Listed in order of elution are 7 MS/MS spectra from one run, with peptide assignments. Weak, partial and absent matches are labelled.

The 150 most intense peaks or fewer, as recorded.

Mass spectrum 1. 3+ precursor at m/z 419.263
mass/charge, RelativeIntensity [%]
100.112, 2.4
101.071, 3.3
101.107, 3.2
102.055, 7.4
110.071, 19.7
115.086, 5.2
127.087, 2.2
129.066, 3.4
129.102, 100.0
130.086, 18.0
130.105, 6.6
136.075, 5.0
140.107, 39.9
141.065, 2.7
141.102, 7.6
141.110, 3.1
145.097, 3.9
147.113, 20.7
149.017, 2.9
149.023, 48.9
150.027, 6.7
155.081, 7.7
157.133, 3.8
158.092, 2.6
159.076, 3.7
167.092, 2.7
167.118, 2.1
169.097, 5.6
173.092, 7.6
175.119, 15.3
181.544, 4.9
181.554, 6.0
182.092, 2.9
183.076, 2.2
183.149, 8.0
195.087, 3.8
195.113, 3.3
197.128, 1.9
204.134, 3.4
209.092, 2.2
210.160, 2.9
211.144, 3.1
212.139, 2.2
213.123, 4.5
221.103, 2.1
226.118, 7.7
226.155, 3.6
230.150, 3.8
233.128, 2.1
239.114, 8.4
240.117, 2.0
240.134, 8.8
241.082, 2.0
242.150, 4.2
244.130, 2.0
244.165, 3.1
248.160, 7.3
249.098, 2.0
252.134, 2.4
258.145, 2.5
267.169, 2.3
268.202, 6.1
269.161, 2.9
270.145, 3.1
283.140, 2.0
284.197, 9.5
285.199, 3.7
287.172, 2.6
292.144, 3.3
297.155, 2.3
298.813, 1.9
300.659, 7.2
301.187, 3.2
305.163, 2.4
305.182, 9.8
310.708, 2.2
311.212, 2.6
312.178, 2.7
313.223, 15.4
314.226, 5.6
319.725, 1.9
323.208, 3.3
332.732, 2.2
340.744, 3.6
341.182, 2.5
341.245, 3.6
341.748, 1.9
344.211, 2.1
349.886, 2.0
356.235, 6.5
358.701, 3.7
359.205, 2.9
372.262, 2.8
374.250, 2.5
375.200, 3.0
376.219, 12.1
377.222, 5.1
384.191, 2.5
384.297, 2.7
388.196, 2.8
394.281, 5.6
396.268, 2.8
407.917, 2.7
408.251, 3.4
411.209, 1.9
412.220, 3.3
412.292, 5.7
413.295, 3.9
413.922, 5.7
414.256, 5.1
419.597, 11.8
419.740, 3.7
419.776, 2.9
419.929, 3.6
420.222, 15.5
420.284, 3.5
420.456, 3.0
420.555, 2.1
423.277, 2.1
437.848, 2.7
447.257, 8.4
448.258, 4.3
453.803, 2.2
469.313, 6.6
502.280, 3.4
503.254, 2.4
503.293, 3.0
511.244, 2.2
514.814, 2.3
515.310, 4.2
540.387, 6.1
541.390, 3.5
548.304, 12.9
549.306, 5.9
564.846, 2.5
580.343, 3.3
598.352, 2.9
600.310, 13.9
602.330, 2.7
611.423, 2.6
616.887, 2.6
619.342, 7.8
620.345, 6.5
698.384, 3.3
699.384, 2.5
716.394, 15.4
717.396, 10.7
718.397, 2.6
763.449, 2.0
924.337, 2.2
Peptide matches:
  KVK(+56.03)KPATAAGTK: 45%
  K(+56.03)VKKPATAAGTK: 40%
Localization is not certain.
What each peak is (best match): a1 101.107 | y1-H2O 129.102 | y1-NH3 130.086 | y1-H2O 13C 130.105 | y1 147.113 | b2-H2O 210.160 | b2-NH3 211.144 | internal ATA-H2O 226.118 | y2-H2O 230.150 | internal ATA 244.130 | y2 248.160 | internal PAT-H2O 252.134 | internal PAT 270.145 | y3-H2O 287.172 | y3 305.182 | b5-NH3^2 310.708 | internal PATA 341.182 | y8^2 358.701 | y8^2 13C 359.205 | y4 376.219 | y4 13C 377.222 | a3 384.297 | b3-H2O 394.281 | internal PATAA 412.220 | b3 412.292 | y5 447.257 | y5 13C 448.258 | y10^2 514.814 | b4 540.387 | b4 13C 541.390 | y6 548.304 | y6 13C 549.306 | y7 619.342 | y7 13C 620.345 | y8-H2O 698.384 | y8-H2O 13C 699.384 | y8 716.394 | y8 13C 717.396 | y8 13C2 718.397

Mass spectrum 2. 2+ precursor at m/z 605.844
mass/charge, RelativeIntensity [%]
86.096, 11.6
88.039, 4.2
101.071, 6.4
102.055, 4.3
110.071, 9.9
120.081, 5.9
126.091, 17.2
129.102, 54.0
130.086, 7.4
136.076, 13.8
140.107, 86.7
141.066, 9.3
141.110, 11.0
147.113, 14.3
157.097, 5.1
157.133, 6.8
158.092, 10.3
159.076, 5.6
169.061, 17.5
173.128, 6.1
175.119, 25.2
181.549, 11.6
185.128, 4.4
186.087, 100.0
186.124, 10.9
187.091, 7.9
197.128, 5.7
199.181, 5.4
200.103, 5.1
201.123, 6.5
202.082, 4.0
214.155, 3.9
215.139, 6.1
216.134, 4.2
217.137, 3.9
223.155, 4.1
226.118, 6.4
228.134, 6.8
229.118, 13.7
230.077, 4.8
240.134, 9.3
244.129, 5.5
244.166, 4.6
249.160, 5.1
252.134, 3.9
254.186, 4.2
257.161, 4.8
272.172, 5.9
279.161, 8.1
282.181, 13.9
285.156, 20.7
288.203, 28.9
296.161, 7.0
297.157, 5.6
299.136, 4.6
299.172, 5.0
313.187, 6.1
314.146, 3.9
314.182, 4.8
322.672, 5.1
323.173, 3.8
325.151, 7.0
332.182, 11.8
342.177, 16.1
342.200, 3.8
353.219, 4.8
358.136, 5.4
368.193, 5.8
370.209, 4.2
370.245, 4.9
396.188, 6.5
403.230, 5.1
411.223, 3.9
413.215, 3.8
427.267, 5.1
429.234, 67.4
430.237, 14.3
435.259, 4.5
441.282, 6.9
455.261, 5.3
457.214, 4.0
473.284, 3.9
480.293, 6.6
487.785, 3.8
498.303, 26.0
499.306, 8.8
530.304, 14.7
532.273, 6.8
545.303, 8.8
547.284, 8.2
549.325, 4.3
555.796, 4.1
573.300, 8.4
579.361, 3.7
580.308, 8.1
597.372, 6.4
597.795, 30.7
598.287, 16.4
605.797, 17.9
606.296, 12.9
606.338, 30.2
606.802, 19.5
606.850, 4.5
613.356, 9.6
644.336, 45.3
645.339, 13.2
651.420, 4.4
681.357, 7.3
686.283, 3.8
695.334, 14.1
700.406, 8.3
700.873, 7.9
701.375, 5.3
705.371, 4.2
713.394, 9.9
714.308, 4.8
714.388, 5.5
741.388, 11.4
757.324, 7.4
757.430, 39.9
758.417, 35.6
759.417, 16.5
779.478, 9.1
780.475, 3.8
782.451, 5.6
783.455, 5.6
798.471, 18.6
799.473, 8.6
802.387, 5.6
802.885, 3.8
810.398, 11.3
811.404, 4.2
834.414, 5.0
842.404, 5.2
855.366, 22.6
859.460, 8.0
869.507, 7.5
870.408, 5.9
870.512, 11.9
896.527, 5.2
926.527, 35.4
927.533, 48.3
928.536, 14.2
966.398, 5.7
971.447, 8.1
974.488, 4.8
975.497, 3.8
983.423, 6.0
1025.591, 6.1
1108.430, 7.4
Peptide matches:
  ANVGAGKK(+56.03)PK(+56.03)E: 85%
  ANVGAGK(+56.03)KPK(+56.03)E: 5%
Localization is not certain.
Elemental formula: C53H91N15O17; Calculated mass: 1209.6717 Da; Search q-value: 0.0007
What each peak is (best match): immonium E 102.055 | a2 158.092 | b2-NH3 169.061 | b2 186.087 | b2 13C 187.091 | internal VGA 228.134 | a3 257.161 | b3 285.156 | a4 314.182 | b4-NH3 325.151 | y2 332.182 | b4 342.177 | internal GKK(+56.03) 370.245 | b5-NH3 396.188 | y3-H2O 411.223 | b5 413.215 | y3 429.234 | y3 13C 430.237 | y7^2 435.259 | internal AGKK(+56.03) 441.282 | y4 613.356 | b8 782.451 | b8 13C 783.455 | y6 798.471 | y6 13C 799.473 | y7 869.507 | y8 926.527 | y9 1025.591

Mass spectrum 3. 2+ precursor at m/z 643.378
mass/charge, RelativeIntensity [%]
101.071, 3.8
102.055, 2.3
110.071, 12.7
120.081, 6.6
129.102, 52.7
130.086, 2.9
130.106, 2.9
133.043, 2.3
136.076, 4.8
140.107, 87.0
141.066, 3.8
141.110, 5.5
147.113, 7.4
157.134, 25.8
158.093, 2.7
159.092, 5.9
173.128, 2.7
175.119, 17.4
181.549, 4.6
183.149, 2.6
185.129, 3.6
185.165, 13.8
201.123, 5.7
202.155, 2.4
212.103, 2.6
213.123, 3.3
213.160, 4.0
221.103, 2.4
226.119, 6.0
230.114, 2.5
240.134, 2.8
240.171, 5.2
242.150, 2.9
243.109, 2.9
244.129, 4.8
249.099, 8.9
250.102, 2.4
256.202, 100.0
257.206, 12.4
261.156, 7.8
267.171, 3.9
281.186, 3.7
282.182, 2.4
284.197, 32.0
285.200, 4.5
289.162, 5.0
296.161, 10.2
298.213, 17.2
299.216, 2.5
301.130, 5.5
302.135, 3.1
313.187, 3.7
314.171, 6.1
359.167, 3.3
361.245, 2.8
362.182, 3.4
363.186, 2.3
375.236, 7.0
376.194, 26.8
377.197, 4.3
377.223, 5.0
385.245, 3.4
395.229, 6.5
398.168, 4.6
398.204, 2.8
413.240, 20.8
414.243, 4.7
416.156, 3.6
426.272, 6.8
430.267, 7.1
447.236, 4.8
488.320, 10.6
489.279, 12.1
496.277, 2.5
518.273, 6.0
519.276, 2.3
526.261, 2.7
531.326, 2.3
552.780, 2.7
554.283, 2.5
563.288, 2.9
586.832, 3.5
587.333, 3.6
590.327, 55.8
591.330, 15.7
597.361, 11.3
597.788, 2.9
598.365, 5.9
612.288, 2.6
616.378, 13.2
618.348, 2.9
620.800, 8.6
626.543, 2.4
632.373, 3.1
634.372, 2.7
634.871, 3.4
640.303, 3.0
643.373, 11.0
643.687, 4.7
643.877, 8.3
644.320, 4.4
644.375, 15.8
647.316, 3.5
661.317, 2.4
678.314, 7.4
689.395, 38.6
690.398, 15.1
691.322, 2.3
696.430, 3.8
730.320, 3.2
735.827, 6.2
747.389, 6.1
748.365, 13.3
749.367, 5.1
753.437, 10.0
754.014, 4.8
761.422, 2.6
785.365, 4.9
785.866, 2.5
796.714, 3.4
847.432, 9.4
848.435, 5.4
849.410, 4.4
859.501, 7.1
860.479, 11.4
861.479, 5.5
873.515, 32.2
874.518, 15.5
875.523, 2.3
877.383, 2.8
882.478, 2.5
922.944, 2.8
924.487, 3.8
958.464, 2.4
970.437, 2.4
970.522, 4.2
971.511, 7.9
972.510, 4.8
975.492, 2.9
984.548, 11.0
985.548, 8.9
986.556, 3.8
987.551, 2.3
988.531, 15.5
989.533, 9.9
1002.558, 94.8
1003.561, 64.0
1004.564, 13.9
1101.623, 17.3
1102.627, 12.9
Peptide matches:
  K(+56.03)VEK(+56.03)VTISNR: 85%
  (+56.03)-KVEK(+56.03)VTISNR: 5%
Localization is not certain.
Elemental formula: C56H100N16O18; Calculated mass: 1284.7402 Da; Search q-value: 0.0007
What each peak is (best match): immonium E 102.055 | a1 157.134 | y1-NH3 158.093 | internal VT-CO 173.128 | y1 175.119 | internal VT 201.123 | a2 256.202 | a2 13C 257.206 | b2-NH3 267.171 | b2 284.197 | b2 13C 285.200 | y2 289.162 | internal EK(+56.03)-H2O 296.161 | internal EK(+56.03) 314.171 | y3-NH3 359.167 | y3 376.194 | y3 13C 377.197 | a3 385.245 | b3-H2O 395.229 | b3 413.240 | b3 13C 414.243 | y4 489.279 | y5 590.327 | y5 13C 591.330 | b4 597.361 | b4 13C 598.365 | precursor-H2O^2 634.372 | precursor-H2O^2 13C 634.871 | precursor^2 643.373 | precursor^2 13C 643.877 | y6 689.395 | y6 13C 690.398 | b5 696.430 | y7 873.515 | y7 13C 874.518 | y7 13C2 875.523 | y8-H2O 984.548 | y8-H2O 13C 985.548 | y8-H2O 13C2 986.556 | y8 1002.558 | y8 13C 1003.561 | y8 13C2 1004.564 | y9 1101.623 | y9 13C 1102.627

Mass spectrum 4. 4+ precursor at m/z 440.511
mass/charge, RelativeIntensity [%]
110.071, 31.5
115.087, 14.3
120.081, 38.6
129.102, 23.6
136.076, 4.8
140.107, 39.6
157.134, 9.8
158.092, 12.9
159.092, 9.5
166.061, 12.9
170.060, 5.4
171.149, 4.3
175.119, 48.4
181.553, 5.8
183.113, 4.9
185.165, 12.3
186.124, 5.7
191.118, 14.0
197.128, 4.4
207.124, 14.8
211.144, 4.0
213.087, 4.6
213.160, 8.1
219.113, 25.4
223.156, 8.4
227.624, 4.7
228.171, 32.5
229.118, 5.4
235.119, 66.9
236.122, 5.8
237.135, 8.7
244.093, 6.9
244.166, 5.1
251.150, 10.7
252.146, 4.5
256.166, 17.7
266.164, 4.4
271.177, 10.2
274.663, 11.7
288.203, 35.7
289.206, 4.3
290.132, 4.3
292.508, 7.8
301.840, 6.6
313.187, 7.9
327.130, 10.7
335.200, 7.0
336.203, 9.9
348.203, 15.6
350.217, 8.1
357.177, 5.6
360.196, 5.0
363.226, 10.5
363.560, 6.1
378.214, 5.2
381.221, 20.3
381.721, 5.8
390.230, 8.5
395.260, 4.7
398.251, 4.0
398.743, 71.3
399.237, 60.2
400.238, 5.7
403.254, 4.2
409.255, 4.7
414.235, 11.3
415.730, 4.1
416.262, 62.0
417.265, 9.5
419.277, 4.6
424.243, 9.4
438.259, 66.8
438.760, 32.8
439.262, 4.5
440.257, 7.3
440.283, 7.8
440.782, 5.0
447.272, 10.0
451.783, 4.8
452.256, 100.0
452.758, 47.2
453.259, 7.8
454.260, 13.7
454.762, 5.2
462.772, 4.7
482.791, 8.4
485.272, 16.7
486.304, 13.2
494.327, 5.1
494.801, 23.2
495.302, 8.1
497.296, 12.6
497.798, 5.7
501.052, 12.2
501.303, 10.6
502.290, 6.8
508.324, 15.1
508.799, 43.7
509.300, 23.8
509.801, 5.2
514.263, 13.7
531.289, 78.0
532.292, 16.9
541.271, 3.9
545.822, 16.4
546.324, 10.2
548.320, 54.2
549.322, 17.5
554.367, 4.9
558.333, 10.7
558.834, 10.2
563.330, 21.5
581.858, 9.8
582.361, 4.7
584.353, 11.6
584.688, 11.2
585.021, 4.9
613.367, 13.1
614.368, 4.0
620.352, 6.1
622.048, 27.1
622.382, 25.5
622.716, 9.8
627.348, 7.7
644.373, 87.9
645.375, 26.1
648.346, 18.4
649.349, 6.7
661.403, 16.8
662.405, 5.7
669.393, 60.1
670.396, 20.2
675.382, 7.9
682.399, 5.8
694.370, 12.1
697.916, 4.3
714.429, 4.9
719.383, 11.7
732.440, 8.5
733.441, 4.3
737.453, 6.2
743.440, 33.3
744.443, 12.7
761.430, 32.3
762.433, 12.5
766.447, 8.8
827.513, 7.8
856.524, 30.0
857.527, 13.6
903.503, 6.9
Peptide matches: no confident match

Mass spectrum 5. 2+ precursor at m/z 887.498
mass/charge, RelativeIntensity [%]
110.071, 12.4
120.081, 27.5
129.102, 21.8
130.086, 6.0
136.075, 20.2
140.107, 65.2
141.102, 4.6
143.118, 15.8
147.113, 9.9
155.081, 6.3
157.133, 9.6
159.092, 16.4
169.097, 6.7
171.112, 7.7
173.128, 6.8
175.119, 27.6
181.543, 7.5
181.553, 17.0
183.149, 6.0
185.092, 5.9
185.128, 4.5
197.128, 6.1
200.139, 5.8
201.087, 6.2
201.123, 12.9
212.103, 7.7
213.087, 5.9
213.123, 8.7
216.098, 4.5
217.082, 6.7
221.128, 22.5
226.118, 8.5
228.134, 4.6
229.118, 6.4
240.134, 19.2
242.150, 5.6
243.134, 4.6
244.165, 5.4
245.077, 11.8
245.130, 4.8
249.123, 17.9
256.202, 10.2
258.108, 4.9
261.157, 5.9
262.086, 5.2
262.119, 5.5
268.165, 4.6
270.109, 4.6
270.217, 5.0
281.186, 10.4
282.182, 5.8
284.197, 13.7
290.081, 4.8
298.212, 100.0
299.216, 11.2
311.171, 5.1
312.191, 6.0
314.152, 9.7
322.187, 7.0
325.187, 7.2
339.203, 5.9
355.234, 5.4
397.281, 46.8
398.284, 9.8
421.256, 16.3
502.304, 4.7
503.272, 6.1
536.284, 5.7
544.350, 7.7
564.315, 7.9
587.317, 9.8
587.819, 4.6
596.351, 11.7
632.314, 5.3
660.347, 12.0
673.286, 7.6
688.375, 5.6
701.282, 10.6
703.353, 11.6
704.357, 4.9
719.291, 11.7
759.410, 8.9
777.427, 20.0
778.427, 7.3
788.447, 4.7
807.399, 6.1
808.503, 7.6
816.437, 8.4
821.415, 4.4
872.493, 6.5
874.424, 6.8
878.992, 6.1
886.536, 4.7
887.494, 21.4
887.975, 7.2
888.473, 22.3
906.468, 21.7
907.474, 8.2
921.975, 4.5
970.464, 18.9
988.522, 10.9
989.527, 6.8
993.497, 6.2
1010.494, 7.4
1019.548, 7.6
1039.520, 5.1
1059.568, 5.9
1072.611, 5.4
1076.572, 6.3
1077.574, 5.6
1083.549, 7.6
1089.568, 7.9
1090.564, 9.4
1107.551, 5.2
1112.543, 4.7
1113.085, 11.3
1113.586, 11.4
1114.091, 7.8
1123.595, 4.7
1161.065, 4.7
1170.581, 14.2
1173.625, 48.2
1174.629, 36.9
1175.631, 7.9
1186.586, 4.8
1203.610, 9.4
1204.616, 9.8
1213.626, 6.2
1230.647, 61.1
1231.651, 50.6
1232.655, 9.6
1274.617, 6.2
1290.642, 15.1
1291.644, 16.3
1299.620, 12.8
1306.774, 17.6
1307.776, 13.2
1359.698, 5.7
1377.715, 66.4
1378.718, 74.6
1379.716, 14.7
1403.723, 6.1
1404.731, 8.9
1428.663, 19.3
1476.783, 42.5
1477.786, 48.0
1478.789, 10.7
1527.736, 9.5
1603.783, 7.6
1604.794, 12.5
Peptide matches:
  IK(+56.03)VFGPGIEGK(+56.03)DVFR: 90%
Elemental formula: C84H132N20O22; Calculated mass: 1772.9825 Da; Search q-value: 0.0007
What each peak is: immonium F 120.081 | y1 175.119 | internal GPG 212.103 | internal PGI 268.165 | a2 270.217 | b2-NH3 281.186 | b2 298.212 | b2 13C 299.216 | y2 322.187 | internal GPGI 325.187 | b3 397.281 | b3 13C 398.284 | y3 421.256 | y4 536.284 | b4 544.350 | y10^2 587.317 | y10^2 13C 587.819 | y6-H2O 759.410 | y6 777.427 | y6 13C 778.427 | precursor-NH3^2 878.992 | precursor^2 887.494 | y7 906.468 | y7 13C 907.474 | y8 1019.548 | y9 1076.572 | y9 13C 1077.574 | y10 1173.625 | y10 13C 1174.629 | y10 13C2 1175.631 | y11-NH3 1213.626 | y11 1230.647 | y11 13C 1231.651 | y11 13C2 1232.655 | y12-H2O 1359.698 | y12 1377.715 | y12 13C 1378.718 | y12 13C2 1379.716 | y13 1476.783 | y13 13C 1477.786 | y13 13C2 1478.789

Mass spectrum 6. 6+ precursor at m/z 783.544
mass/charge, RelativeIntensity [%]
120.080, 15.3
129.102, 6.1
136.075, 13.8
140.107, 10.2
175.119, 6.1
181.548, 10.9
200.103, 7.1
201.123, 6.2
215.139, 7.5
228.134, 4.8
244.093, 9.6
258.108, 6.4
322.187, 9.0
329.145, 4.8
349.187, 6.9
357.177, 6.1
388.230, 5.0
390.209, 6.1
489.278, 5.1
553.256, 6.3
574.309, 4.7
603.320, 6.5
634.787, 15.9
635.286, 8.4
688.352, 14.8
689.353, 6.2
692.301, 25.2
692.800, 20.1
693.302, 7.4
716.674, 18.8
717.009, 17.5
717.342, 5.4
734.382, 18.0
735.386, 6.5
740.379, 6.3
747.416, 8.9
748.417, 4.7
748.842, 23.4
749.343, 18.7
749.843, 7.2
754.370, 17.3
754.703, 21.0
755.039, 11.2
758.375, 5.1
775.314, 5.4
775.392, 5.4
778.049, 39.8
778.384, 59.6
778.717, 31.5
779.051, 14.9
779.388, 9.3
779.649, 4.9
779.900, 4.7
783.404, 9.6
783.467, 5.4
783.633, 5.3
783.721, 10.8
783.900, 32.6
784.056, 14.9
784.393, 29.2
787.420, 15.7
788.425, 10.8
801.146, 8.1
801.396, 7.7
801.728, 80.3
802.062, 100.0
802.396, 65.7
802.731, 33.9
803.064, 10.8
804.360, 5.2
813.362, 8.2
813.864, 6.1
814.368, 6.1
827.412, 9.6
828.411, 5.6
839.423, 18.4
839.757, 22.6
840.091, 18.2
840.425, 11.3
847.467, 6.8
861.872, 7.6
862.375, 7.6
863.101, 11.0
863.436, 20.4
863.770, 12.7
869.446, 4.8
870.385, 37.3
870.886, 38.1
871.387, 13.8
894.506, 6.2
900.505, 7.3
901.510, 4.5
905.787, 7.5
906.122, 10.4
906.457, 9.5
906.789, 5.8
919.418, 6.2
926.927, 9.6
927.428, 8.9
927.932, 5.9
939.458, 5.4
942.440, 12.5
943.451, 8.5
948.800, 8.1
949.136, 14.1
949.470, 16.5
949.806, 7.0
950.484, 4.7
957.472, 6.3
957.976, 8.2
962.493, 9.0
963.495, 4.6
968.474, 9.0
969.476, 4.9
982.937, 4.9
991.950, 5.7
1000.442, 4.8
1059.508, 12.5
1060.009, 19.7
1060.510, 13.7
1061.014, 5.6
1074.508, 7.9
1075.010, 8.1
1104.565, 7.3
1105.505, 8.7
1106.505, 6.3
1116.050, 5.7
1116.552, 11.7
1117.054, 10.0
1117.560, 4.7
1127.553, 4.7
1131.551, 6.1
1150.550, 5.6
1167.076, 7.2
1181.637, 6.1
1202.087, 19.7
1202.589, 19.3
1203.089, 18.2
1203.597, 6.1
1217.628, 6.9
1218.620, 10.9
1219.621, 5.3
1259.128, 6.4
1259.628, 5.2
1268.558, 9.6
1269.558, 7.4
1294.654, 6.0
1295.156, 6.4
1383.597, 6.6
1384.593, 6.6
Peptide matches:
  (+56.03)-KHEAFESDLAAHQDRVEQIAAIAQELNELDYYDSHNVNTR: 50%
  K(+56.03)HEAFESDLAAHQDRVEQIAAIAQELNELDYYDSHNVNTR: 30%
Localization is not certain.
What each peak is (best match): immonium F 120.080 | immonium Y 136.075 | y1 175.119 | internal AQ 200.103 | internal LN 228.134 | internal QD 244.093 | internal EQ 258.108 | b2 322.187 | internal AQE 329.145 | internal VEQ 357.177 | y3 390.209 | y4 489.278 | y9^2 553.256 | y5 603.320 | y10^2 634.787 | y10^2 13C 635.286 | y11^2 692.301 | y11^2 13C 692.800 | y11^2 13C2 693.302 | b18^3 716.674 | b18^3 13C 717.009 | b18^3 13C2 717.342 | y6 740.379 | y12^2 748.842 | y12^2 13C 749.343 | y12^2 13C2 749.843 | b19^3 754.370 | b19^3 13C 754.703 | b19^3 13C2 755.039 | b20^3 778.049 | b20^3 13C 778.384 | b20^3 13C2 778.717 | b20^3 13C3 779.051 | b21^3 801.728 | b21^3 13C 802.062 | b21^3 13C2 802.396 | b21^3 13C3 802.731 | y13-H2O^2 804.360 | y13^2 813.362 | y13^2 13C 813.864 | y13^2 13C2 814.368 | y7 827.412 | y7 13C 828.411 | b22^3 839.423 | b22^3 13C 839.757 | b22^3 13C2 840.091 | b22^3 13C3 840.425 | y14-NH3^2 861.872 | y14-NH3^2 13C 862.375 | b23^3 863.101 | b23^3 13C 863.436 | b23^3 13C2 863.770 | y14^2 870.385 | y14^2 13C 870.886 | y14^2 13C2 871.387 | b24^3 905.787 | b24^3 13C 906.122 | b24^3 13C2 906.457 | b24^3 13C3 906.789 | y15^2 926.927 | y15^2 13C 927.428 | y15^2 13C2 927.932 | y8 942.440 | y8 13C 943.451 | b25^3 948.800 | b25^3 13C 949.136 | b25^3 13C2 949.470 | b25^3 13C3 949.806 | y16-NH3^2 982.937 | b8 1000.442 | y27^3 1059.508 | b18^2 1074.508 | b18^2 13C 1075.010 | y9 1105.505 | y9 13C 1106.505 | b21^2 1202.087 | b21^2 13C 1202.589 | b21^2 13C2 1203.089 | b21^2 13C3 1203.597 | y10 1268.558 | y10 13C 1269.558 | y11 1383.597 | y11 13C 1384.593

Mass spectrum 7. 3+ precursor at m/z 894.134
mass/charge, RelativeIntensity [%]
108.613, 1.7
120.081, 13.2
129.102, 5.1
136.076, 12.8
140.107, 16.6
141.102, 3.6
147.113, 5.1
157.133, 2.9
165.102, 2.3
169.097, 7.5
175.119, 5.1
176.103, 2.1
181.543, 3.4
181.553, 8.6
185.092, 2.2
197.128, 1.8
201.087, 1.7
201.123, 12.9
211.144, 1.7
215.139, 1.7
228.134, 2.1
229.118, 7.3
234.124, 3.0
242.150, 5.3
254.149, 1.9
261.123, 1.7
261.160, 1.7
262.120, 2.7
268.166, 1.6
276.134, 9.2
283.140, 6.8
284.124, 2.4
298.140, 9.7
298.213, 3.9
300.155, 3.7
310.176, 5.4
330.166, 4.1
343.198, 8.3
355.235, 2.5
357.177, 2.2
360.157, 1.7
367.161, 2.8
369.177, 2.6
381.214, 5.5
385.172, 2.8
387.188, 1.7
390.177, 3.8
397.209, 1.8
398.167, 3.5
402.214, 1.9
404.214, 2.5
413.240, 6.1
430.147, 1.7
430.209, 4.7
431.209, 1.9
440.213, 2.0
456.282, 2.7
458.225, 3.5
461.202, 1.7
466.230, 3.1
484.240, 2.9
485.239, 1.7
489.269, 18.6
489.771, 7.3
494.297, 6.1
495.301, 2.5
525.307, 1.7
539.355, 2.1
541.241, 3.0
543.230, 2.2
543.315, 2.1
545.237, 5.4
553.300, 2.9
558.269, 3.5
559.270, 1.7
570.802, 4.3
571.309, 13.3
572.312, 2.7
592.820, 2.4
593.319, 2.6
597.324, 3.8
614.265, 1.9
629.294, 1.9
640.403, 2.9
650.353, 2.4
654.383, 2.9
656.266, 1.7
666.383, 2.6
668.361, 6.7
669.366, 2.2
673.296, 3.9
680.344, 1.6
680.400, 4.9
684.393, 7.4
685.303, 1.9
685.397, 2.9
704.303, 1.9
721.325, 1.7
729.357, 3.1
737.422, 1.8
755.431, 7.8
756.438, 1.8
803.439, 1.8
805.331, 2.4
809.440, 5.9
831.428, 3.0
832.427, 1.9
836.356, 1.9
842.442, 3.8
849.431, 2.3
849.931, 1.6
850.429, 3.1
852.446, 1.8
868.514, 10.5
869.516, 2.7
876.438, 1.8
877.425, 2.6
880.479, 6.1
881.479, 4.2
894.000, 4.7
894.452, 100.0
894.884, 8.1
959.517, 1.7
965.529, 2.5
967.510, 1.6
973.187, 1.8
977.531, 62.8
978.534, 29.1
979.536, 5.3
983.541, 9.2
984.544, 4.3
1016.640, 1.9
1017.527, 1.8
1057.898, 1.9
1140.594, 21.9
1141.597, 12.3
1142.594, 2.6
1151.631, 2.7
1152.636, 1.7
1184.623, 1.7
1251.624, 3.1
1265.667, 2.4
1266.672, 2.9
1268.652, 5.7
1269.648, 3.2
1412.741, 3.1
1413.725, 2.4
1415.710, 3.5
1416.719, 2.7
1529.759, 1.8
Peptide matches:
  DITGK(+56.03)LK(+56.03)DPANFQYPAESVLAYK: 90%
Elemental formula: C124H190N28O38; Calculated mass: 2679.3796 Da; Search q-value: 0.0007
What each peak is: immonium F 120.081 | y1-H2O 129.102 | immonium Y 136.076 | internal PA-CO 141.102 | y1 147.113 | internal PA 169.097 | internal IT-H2O 197.128 | internal AE 201.087 | a2 201.123 | internal IT 215.139 | b2 229.118 | internal NF-CO 234.124 | internal GK(+56.03) 242.150 | internal YP 261.123 | internal NF 262.120 | internal FQ 276.134 | internal PAN 283.140 | internal DPA 284.124 | internal PAE 298.140 | internal K(+56.03)L 298.213 | internal K(+56.03)D 300.155 | y2 310.176 | b3 330.166 | internal TGK(+56.03) 343.198 | internal GK(+56.03)L 355.235 | b4-H2O 369.177 | y3 381.214 | internal PAES 385.172 | b4 387.188 | internal NFQ 390.177 | internal K(+56.03)DP 397.209 | internal DPAN 398.167 | internal LK(+56.03)D 413.240 | internal PANF 430.209 | internal PANF 13C 431.209 | internal ITGK(+56.03) 456.282 | internal YPAE 461.202 | internal PAESV 484.240 | internal PAESV 13C 485.239 | y9^2 489.269 | y9^2 13C 489.771 | y4 494.297 | y4 13C 495.301 | internal GK(+56.03)LK(+56.03) 539.355 | a5 543.315 | b5-H2O 553.300 | internal PANFQ 558.269 | internal PANFQ 13C 559.270 | y10^2 570.802 | b5 571.309 | b5 13C 572.312 | internal PAESVL 597.324 | b6-H2O 666.383 | y6 680.400 | b6 684.393 | b6 13C 685.397 | y7 809.440 | y15^2 849.431 | y15^2 13C 849.931 | y15^2 13C2 850.429 | b7 868.514 | b7 13C 869.516 | y8 880.479 | y8 13C 881.479 | y9-H2O 959.517 | b8-H2O 965.529 | y9 977.531 | y9 13C 978.534 | y9 13C2 979.536 | b8 983.541 | b8 13C 984.544 | y10 1140.594 | y10 13C 1141.597 | y10 13C2 1142.594 | b10 1151.631 | b10 13C 1152.636 | y11-NH3 1251.624 | b11 1265.667 | b11 13C 1266.672 | y11 1268.652 | y11 13C 1269.648 | b12 1412.741 | y12 1415.710 | y12 13C 1416.719 | y13 1529.759

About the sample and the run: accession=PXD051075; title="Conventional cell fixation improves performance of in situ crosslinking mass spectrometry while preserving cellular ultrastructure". The study covers Escherichia coli and Homo sapiens. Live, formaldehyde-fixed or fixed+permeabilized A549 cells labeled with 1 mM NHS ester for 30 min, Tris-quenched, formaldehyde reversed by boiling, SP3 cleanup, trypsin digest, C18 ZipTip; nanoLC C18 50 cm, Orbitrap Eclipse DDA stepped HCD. Sample details: strain: A549; material: cells; treatment: no fixation; dose: 1 mM labeling reagent; time: 30 min labeling; medium: Ham's F-12K with 10% FBS. The sample was digested using trypsin. The mass spectrometer used was Orbitrap Eclipse, with HCD as the fragmentation method.